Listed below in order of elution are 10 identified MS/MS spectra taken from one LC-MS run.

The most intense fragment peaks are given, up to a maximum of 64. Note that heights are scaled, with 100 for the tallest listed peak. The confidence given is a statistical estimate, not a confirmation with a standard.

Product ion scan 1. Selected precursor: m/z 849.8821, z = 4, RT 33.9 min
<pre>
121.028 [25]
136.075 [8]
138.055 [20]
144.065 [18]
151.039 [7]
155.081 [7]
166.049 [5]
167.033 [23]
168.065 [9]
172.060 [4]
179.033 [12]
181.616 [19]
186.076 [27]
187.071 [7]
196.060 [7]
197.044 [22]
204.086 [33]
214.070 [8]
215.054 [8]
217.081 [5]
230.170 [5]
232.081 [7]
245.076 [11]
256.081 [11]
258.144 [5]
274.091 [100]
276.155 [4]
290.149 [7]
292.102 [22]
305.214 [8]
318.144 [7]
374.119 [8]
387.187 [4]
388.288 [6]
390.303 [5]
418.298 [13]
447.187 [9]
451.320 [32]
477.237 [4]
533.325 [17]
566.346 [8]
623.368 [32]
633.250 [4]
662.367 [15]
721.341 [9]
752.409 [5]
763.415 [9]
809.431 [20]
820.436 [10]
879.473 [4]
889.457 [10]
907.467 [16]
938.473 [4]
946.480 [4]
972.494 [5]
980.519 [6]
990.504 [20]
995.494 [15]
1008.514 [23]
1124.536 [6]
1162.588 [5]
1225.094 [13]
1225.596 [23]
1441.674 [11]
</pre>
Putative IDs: {"(+304.21)-IDETGSTPGYEGEGEGDK(+304.21) and O-linked sugar of composition HexNAc1Hex1NeuAc2 (+947.323 Da), position not fixed by the fragments": "very likely"}
Fragment ions:
  136.075 imm(Y)
  138.055 HexNAc fragment
  144.065 HexNAc fragment
  155.081 int. PG
  168.065 HexNAc-2H2O
  186.076 HexNAc-H2O
  187.071 int. EG
  204.086 HexNAc
  217.081 int. DE-CO
  245.076 int. DE
  274.091 NeuAc-H2O
  292.102 NeuAc
  305.214 tag ion
  318.144 int. PGY
  390.303 a1
  418.298 b1
  447.187 int. PGYE
  451.320 y1
  533.325 b2
  566.346 y2
  623.368 y3
  633.250 int. PGYEGE
  662.367 b3
  721.341 y11++
  752.409 y4
  763.415 b4
  809.431 y5
  820.436 b5
  879.473 a6
  889.457 b6-H2O
  907.467 b6
  938.473 y6
  980.519 a7
  990.504 b7-H2O
  995.494 y7
  1008.514 b7
  1124.536 y8
  1162.588 b9
  1225.094 Y0++
  1225.596 Y0++ 13C
  1441.674 y11

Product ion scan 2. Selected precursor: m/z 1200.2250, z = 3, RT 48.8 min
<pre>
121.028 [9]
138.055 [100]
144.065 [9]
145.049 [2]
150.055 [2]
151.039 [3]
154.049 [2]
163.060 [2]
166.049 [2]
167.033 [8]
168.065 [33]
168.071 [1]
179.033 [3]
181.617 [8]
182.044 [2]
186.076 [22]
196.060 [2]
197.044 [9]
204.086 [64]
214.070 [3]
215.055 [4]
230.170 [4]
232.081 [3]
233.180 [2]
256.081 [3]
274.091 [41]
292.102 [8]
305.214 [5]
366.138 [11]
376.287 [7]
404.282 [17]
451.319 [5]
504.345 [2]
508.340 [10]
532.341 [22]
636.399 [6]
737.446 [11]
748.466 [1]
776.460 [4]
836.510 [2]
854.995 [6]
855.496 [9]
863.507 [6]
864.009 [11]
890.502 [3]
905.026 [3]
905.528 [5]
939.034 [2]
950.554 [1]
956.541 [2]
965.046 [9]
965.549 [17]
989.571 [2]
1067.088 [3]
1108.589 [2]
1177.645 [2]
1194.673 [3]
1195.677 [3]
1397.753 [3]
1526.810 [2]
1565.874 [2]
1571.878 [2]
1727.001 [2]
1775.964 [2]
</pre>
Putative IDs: {"(+304.21)-VQPFN(+1872.65)VTQGK(+304.21)": "very likely"}
Fragment ions:
  138.055 HexNAc fragment
  144.065 HexNAc fragment
  168.065 HexNAc-2H2O
  186.076 HexNAc-H2O
  204.086 HexNAc
  274.091 NeuAc-H2O
  292.102 NeuAc
  305.214 tag ion
  366.138 HexHexNAc
  376.287 a1
  404.282 b1
  451.319 y1
  504.345 a2
  508.340 y2
  532.341 b2
  636.399 y3
  737.446 y4
  748.466 a4
  776.460 b4
  836.510 y5
  863.507 Y0++
  864.009 Y0++ 13C
  890.502 b5
  950.554 y6
  965.046 Y1++
  965.549 Y1++ 13C
  989.571 b6
  1177.645 y8-NH3
  1194.673 y8
  1195.677 y8 13C

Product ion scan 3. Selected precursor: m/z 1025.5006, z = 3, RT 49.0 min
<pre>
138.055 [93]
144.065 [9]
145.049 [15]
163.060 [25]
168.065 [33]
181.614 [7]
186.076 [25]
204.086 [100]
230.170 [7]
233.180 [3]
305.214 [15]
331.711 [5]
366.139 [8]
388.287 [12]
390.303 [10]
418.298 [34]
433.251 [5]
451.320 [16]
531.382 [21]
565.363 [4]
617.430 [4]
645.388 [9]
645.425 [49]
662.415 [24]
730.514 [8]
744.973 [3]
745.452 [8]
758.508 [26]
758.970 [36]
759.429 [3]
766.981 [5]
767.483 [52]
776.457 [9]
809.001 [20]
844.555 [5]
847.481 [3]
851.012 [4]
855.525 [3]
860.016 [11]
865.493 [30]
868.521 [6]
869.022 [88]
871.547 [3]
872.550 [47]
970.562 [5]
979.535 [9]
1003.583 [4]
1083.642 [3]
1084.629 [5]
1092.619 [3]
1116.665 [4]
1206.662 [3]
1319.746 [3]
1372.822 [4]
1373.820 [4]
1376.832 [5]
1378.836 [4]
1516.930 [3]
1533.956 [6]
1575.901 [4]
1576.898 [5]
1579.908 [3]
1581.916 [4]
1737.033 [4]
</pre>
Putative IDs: {"(+304.21)-LLNINPN(+1540.53)K(+304.21)": "very likely"}
Fragment ions:
  138.055 HexNAc fragment
  144.065 HexNAc fragment
  168.065 HexNAc-2H2O
  186.076 HexNAc-H2O
  204.086 HexNAc
  305.214 tag ion
  331.711 y3++
  366.139 HexHexNAc
  390.303 a1
  418.298 b1
  451.320 y1
  531.382 b2
  565.363 y2
  617.430 a3
  645.388 y3-NH3
  645.425 b3
  662.415 y3
  730.514 a4
  758.508 b4
  759.429 y4-NH3
  767.483 Y0++
  776.457 y4
  844.555 a5
  855.525 b5-NH3
  869.022 Y1++
  872.550 b5
  970.562 Y2++
  1003.583 y6
  1083.642 b7
  1116.665 y7
  1533.956 Y0
  1737.033 Y1

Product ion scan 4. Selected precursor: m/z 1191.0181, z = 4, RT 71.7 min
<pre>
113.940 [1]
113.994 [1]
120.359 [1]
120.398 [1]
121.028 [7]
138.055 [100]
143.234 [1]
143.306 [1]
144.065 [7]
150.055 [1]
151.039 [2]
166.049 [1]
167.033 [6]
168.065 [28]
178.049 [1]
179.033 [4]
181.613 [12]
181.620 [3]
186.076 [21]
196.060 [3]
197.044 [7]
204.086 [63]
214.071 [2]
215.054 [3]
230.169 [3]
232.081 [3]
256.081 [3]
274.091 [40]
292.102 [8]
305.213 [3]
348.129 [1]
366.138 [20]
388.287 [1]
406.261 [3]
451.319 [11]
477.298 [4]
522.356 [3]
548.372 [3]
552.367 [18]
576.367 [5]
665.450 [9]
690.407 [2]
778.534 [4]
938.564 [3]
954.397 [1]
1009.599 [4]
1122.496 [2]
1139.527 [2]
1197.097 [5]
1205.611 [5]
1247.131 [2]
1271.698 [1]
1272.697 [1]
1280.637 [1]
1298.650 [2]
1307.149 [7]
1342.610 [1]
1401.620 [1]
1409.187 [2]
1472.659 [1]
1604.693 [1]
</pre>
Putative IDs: {"(+304.21)-TAVNC(+57.02)SSDFDAC(+57.02)LITK(+304.21) plus an N-glycan near 2351 Da; its composition is open": "very likely"}
Fragment ions:
  138.055 HexNAc fragment
  144.065 HexNAc fragment
  168.065 HexNAc-2H2O
  186.076 HexNAc-H2O
  204.086 HexNAc
  305.213 tag ion
  366.138 HexHexNAc
  406.261 b1
  451.319 y1
  477.298 b2
  548.372 a3
  552.367 y2
  576.367 b3
  665.450 y3
  690.407 b4
  778.534 y4
  938.564 y5
  1009.599 y6
  1122.496 b8-NH3
  1139.527 b8
  1205.611 Y0++
  1271.698 y8
  1272.697 y8 13C
  1307.149 Y1++
  1401.620 b10
  1472.659 b11

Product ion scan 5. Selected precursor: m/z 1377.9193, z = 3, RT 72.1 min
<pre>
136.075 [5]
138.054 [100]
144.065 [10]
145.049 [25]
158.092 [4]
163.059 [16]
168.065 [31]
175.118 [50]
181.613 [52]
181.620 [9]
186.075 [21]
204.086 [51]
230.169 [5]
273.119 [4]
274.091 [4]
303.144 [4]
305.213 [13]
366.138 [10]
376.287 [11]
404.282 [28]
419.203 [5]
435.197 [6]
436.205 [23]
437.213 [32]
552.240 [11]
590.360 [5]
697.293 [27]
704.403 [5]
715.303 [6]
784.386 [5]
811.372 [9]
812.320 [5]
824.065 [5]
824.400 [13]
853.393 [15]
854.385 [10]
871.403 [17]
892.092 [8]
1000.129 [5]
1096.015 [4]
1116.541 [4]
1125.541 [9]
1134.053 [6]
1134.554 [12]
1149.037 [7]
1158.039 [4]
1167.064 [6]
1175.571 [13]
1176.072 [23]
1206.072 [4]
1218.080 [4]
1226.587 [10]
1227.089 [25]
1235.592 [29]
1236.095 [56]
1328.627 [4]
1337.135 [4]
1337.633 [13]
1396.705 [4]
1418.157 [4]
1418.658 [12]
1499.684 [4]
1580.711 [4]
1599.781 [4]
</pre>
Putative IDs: {"(+304.21)-VWN(+1864.63)STFIEDYRDFDR": "very likely"}
Fragment ions:
  136.075 imm(Y)
  138.054 HexNAc fragment
  144.065 HexNAc fragment
  158.092 y1-NH3
  168.065 HexNAc-2H2O
  175.118 y1
  186.075 HexNAc-H2O
  204.086 HexNAc
  273.119 y2-NH3
  305.213 tag ion
  366.138 HexHexNAc
  376.287 a1
  404.282 b1
  419.203 y3-H2O
  435.197 int. DYR
  436.205 y6++
  437.213 y3
  552.240 y4
  590.360 b2
  704.403 b3
  824.065 Y1+++
  824.400 Y1+++ 13C
  853.393 y6-H2O
  854.385 y6-NH3
  871.403 y6
  1134.053 Y0++
  1134.554 Y0++ 13C
  1235.592 Y1++
  1236.095 Y1++ 13C
  1337.135 Y2++
  1337.633 Y2++ 13C
  1396.705 b9
  1418.157 Y3++
  1418.658 Y3++ 13C

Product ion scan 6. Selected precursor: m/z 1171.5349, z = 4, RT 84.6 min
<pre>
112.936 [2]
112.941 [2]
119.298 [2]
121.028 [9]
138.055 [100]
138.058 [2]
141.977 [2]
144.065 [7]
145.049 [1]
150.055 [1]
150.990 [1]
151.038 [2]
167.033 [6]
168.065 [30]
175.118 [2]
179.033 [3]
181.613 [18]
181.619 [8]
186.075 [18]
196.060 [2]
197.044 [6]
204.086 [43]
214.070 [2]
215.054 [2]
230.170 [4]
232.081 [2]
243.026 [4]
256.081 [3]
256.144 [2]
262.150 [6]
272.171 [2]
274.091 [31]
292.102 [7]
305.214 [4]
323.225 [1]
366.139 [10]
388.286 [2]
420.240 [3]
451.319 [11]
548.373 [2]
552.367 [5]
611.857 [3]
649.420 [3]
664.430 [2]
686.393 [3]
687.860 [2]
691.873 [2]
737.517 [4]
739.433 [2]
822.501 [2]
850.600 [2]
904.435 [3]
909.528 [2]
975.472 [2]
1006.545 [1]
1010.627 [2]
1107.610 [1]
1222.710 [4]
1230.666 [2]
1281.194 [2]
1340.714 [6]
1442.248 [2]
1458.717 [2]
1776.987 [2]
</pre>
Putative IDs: {"(+304.21)-K(+304.21)LC(+57.02)PDC(+57.02)PLLAPLN(+2204.77)DSR picked at isotope +1": "very likely"}
Fragment ions:
  138.055 HexNAc fragment
  144.065 HexNAc fragment
  168.065 HexNAc-2H2O
  175.118 y1
  186.075 HexNAc-H2O
  204.086 HexNAc
  262.150 y2
  274.091 NeuAc-H2O
  292.102 NeuAc
  305.214 tag ion
  366.139 HexHexNAc
  611.857 b5++
  691.873 b6++
  737.517 b1
  850.600 b2
  1010.627 b3
  1222.710 b5
  1340.714 Y1++
  1442.248 Y2++
  1776.987 b10

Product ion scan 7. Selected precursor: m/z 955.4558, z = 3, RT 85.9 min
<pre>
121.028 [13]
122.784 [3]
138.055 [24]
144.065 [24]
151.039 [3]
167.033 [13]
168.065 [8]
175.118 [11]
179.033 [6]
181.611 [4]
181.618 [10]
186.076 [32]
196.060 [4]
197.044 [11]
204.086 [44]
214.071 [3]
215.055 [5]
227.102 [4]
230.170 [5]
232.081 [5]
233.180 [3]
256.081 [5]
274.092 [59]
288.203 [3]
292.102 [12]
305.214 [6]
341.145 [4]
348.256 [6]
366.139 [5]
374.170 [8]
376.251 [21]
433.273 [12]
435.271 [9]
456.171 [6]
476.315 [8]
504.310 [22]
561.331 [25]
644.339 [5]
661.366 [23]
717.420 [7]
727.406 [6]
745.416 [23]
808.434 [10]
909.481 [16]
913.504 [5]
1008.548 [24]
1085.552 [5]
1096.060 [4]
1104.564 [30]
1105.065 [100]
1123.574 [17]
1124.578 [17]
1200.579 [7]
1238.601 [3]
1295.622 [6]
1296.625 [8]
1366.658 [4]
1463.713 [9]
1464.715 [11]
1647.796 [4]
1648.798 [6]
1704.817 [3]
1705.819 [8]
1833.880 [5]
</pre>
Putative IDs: {"(+304.21)-AGAGPSPAGDDVTFPEFLR and O-linked sugar of composition HexNAc1Hex1NeuAc1 (+656.228 Da), position not fixed by the fragments": "very likely"}
Fragment ions:
  138.055 HexNAc fragment
  144.065 HexNAc fragment
  168.065 HexNAc-2H2O
  175.118 y1
  186.076 HexNAc-H2O
  204.086 HexNAc
  227.102 int. PE
  274.092 NeuAc-H2O
  288.203 y2
  292.102 NeuAc
  305.214 tag ion
  341.145 int. PAGD
  348.256 a1
  366.139 HexHexNAc
  374.170 int. FPE
  376.251 b1
  433.273 b2
  435.271 y3
  456.171 int. PAGDD
  476.315 a3
  504.310 b3
  561.331 b4
  644.339 y5-NH3
  661.366 y5
  717.420 a6
  727.406 b6-H2O
  745.416 b6
  808.434 y6
  909.481 y7
  913.504 b8
  1008.548 y8
  1085.552 b10
  1104.564 Y0++
  1123.574 y9
  1124.578 y9 13C
  1200.579 b11
  1238.601 y10
  1295.622 y11
  1296.625 y11 13C
  1366.658 y12
  1463.713 y13
  1464.715 y13 13C
  1647.796 y15
  1648.798 y15 13C
  1704.817 y16

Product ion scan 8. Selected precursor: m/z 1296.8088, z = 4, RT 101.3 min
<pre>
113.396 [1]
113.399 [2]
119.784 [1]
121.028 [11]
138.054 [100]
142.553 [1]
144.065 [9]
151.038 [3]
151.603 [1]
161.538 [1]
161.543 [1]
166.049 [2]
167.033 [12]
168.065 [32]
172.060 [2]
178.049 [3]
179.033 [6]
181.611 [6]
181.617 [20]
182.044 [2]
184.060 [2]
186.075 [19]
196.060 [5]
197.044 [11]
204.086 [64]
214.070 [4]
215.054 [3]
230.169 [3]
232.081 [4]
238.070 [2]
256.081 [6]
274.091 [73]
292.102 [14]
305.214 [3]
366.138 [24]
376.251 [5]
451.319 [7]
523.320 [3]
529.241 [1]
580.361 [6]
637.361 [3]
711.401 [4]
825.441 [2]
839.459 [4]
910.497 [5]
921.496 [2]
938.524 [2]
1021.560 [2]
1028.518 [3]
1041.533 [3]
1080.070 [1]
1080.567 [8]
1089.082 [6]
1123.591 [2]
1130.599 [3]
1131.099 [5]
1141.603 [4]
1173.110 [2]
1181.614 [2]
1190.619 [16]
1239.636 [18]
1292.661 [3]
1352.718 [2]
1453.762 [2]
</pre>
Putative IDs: {"(+304.21)-AFNSTLPTMAQMEK(+304.21), glycosylated (about 3007 Da of glycan, composition uncertain)": "very likely"}
Fragment ions:
  138.054 HexNAc fragment
  144.065 HexNAc fragment
  168.065 HexNAc-2H2O
  186.075 HexNAc-H2O
  204.086 HexNAc
  274.091 NeuAc-H2O
  292.102 NeuAc
  305.214 tag ion
  366.138 HexHexNAc
  376.251 b1
  451.319 y1
  523.320 b2
  529.241 int. PTMAQ
  580.361 y2
  637.361 b3
  711.401 y3
  825.441 b5
  839.459 y4
  910.497 y5
  921.496 b6-NH3
  938.524 b6
  1041.533 y6
  1089.082 Y0++
  1190.619 Y1++
  1239.636 y8
  1352.718 y9
  1453.762 y10

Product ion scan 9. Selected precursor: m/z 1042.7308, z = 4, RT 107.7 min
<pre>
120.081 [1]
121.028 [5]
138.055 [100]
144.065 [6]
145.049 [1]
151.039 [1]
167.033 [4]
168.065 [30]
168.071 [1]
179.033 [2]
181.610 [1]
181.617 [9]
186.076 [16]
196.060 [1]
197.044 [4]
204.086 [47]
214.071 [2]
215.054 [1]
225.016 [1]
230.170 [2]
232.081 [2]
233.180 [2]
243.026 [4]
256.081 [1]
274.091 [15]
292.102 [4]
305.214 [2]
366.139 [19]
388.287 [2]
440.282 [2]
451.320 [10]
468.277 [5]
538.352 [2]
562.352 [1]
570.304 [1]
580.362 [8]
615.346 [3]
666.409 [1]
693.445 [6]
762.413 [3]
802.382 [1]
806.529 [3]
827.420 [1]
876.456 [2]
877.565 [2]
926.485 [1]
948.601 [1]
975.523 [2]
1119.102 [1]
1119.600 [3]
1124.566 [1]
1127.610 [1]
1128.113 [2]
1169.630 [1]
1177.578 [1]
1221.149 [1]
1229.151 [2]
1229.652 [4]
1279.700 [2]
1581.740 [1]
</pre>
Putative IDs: {"(+304.21)-YFFN(+1913.68)VSDEAALLEK(+304.21)": "very likely"}
Fragment ions:
  120.081 imm(F)
  138.055 HexNAc fragment
  144.065 HexNAc fragment
  168.065 HexNAc-2H2O
  186.076 HexNAc-H2O
  204.086 HexNAc
  274.091 NeuAc-H2O
  292.102 NeuAc
  305.214 tag ion
  366.139 HexHexNAc
  440.282 a1
  451.320 y1
  468.277 b1
  562.352 y2-H2O
  580.362 y2
  615.346 b2
  693.445 y3
  762.413 b3
  806.529 y4
  876.456 b4
  877.565 y5
  948.601 y6
  975.523 b5
  1127.610 Y0++
  1128.113 Y0++ 13C
  1177.578 b7
  1229.151 Y1++
  1229.652 Y1++ 13C
  1279.700 y9

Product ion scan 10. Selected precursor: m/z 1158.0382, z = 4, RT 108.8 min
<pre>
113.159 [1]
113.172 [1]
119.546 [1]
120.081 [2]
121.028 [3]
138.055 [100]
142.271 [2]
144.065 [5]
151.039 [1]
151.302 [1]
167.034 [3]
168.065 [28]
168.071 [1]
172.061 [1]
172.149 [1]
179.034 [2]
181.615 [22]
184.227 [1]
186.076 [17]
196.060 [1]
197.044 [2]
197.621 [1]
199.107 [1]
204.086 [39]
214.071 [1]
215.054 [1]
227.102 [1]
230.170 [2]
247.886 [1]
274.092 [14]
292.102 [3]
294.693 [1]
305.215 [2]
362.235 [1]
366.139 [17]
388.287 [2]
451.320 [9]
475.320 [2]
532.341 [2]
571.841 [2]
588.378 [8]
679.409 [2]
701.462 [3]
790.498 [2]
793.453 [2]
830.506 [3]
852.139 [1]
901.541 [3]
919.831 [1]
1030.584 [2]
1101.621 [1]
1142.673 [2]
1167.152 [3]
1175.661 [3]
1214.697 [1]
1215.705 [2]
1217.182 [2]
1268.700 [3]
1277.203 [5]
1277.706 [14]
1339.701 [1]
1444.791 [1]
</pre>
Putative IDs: {"(+304.21)-GLGFN(+2278.81)LTELAEAEIHK(+304.21)": "very likely"}
Fragment ions:
  120.081 imm(F)
  138.055 HexNAc fragment
  144.065 HexNAc fragment
  168.065 HexNAc-2H2O
  186.076 HexNAc-H2O
  204.086 HexNAc
  274.092 NeuAc-H2O
  292.102 NeuAc
  294.693 y2++
  305.215 tag ion
  362.235 b1
  366.139 HexHexNAc
  451.320 y1
  475.320 b2
  532.341 b3
  588.378 y2
  679.409 b4
  701.462 y3
  793.453 b5
  830.506 y4
  901.541 y5
  1030.584 y6
  1101.621 y7
  1175.661 Y0++
  1214.697 y8
  1215.705 y8 13C
  1277.203 Y1++
  1277.706 Y1++ 13C
  1444.791 y10

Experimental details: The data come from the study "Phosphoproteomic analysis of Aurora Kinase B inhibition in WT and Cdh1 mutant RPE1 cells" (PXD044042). Sample origin: Homo sapiens. Sample conditions: strain: RPE1; material: cells; tmt mix: wild type and Cdh1 mutant, barasertib and untreated. Protease for the digest: trypsin. Acquired on Orbitrap Eclipse with HCD.